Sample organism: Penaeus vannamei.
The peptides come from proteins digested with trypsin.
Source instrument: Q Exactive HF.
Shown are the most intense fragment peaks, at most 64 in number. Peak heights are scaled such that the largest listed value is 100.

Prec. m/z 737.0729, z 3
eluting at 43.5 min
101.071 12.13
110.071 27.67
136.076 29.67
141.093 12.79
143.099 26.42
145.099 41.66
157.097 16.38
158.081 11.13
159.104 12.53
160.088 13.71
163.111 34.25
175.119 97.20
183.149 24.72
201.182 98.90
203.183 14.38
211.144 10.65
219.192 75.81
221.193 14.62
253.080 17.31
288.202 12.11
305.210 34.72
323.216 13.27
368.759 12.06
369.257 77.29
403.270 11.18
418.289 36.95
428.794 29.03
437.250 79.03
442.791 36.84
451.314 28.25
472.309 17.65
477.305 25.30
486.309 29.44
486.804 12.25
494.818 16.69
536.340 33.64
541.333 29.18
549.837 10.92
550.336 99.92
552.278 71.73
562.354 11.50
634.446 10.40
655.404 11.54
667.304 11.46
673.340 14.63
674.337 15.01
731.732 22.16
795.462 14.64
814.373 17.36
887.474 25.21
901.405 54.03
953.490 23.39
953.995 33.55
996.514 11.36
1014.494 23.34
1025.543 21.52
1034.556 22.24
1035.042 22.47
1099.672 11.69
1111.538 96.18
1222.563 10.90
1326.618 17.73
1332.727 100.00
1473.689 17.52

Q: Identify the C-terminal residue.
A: Arginine, R.

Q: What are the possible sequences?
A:
- [iTRAQ8plex]-K[iTRAQ8plex]FSQPLSFNDYVR: 99%

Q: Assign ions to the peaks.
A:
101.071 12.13 Q immonium
110.071 27.67 n/a
136.076 29.67 Y immonium
141.093 12.79 n/a
143.099 26.42 n/a
145.099 41.66 n/a
157.097 16.38 n/a
158.081 11.13 n/a
159.104 12.53 n/a
160.088 13.71 n/a
163.111 34.25 n/a
175.119 97.20 y1
183.149 24.72 n/a
201.182 98.90 n/a
203.183 14.38 n/a
211.144 10.65 n/a
219.192 75.81 n/a
221.193 14.62 n/a
253.080 17.31 n/a
288.202 12.11 n/a
305.210 34.72 intact tag
323.216 13.27 n/a
368.759 12.06 n/a
369.257 77.29 b1++
403.270 11.18 n/a
418.289 36.95 n/a
428.794 29.03 n/a
437.250 79.03 y3
442.791 36.84 b2++
451.314 28.25 n/a
472.309 17.65 n/a
477.305 25.30 b3-H2O++
486.309 29.44 b3++
486.804 12.25 n/a
494.818 16.69 n/a
536.340 33.64 n/a
541.333 29.18 b4-H2O++
549.837 10.92 n/a
550.336 99.92 b4++
552.278 71.73 y4
562.354 11.50 n/a
634.446 10.40 n/a
655.404 11.54 b6++
667.304 11.46 n/a
673.340 14.63 n/a
674.337 15.01 n/a
731.732 22.16 n/a
795.462 14.64 n/a
814.373 17.36 n/a
887.474 25.21 n/a
901.405 54.03 n/a
953.490 23.39 n/a
953.995 33.55 n/a
996.514 11.36 n/a
1014.494 23.34 n/a
1025.543 21.52 n/a
1034.556 22.24 n/a
1035.042 22.47 n/a
1099.672 11.69 b4
1111.538 96.18 n/a
1222.563 10.90 n/a
1326.618 17.73 n/a
1332.727 100.00 n/a
1473.689 17.52 n/a

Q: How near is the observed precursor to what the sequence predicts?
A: The mass error is -8.3 ppm, as the calculated m/z is 737.0790.